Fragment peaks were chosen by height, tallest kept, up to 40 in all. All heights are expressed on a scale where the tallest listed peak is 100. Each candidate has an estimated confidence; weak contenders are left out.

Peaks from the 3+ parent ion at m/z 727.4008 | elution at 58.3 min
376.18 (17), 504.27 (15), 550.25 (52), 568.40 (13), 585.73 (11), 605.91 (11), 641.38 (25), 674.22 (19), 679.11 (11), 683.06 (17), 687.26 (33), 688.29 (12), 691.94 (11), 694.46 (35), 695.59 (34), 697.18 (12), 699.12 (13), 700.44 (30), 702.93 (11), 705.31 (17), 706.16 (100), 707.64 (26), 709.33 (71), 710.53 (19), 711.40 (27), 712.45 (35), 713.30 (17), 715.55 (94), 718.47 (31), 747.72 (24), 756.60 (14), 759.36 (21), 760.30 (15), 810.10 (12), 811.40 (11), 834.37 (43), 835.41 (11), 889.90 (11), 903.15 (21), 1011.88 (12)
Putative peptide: (+229.16)-GDK(+42.01)DFPPAAAQVAHQK(+229.16)
Confidence in the match: firm
Monoisotopic mass: 2179.1791 Da
Precursor mass error: +0.7 ppm
Matched intensity: 37%
Backbone bonds with an ion: 10 of 15
Fragment ions: {"376.18": "y1", "504.27": "y2", "550.25": "b8^2", "585.73": "b9^2", "641.38": "y3", "687.26": "b4", "688.29": "b4 13C", "694.46": "y4-H2O", "712.45": "y4", "713.30": "y4 13C", "747.72": "y12^2", "811.40": "y5", "834.37": "b5", "835.41": "b5 13C", "889.90": "y14^2", "903.15": "b15^2"}

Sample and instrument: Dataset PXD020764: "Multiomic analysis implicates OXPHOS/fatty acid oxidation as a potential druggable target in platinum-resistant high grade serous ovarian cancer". The sample was sourced from Homo sapiens. The sample: material: cells; health: high grade serous ovarian cancer; extract: acetyl-lysine peptide enrichment (acetylome); multiplexed conditions: cell line pairs (platinum-sensitive and resistant), carboplatin 8 h, 24 h or vehicle, plus bridge channel. The enzyme used for digestion was trypsin. Mass spectrometer Orbitrap Fusion, fragmentation CID. MS2 resolution: low (0.5 m/z tolerance).